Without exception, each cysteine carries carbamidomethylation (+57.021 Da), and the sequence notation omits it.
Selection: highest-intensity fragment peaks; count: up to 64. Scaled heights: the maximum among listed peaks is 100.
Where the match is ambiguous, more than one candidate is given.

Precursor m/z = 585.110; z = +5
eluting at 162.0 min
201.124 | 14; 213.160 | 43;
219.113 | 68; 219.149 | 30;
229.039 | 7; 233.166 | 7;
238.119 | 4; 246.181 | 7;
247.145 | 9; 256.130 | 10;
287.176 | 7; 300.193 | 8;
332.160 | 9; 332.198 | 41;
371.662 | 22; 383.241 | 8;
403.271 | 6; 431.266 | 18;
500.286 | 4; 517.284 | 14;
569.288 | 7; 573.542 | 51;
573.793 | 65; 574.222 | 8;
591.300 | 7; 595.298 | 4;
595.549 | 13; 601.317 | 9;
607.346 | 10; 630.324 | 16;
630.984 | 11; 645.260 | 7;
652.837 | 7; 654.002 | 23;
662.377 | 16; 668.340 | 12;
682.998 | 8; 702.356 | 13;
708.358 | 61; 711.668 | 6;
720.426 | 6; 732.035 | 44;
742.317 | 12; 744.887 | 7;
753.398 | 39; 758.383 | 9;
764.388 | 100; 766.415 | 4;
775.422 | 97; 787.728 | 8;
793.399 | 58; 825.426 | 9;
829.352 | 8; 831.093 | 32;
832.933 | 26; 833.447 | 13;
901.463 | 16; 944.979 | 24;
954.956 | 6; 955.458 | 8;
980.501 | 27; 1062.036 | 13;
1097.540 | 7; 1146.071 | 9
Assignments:
246.181  y2 +VK
383.241  y3 +H
662.377  y11 2+
775.422  y13 2+ +PE
517.284  y13 3+
832.933  y14 2+ +D
901.463  y15 2+ +H
601.317  y15 3+
944.979  y16 2+ +S
630.324  y16 3+
980.501  y17 2+ +A
654.002  y17 3+
1062.036  y18 2+ +Y
708.358  y18 3+
732.035  y19 3+ +A
1146.071  y20 2+ +P
764.388  y20 3+
793.399  y21 3+ +S
831.093  y22 3+ +L
219.113  b2 +AF
332.198  b3 +I
431.266  b4 +V
766.415  y13-H2O 2+
403.271  a4
201.124  internal LS
213.160  internal IV
238.119  internal SPA-H2O
256.130  internal SPA
300.193  internal VLS
332.160  internal PAY
500.286  internal LTRE
Candidates:
  AFIVLSPAYASHDPEALTRELQEHVK | 0.99
Mods: none
Theoretical neutral mass: 2920.5083 Da
Explained intensity: 65%
Bonds covered: 15 of 25

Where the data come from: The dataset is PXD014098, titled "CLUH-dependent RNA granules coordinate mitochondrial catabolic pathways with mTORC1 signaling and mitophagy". Organism(s): Mus musculus. Conditions of this sample: material: primary hepatocytes; genotype: liver-specific Cluh knockout. The proteins underwent trypsin digestion. Peptides were fragmented with HCD and the spectra were recorded on Q Exactive.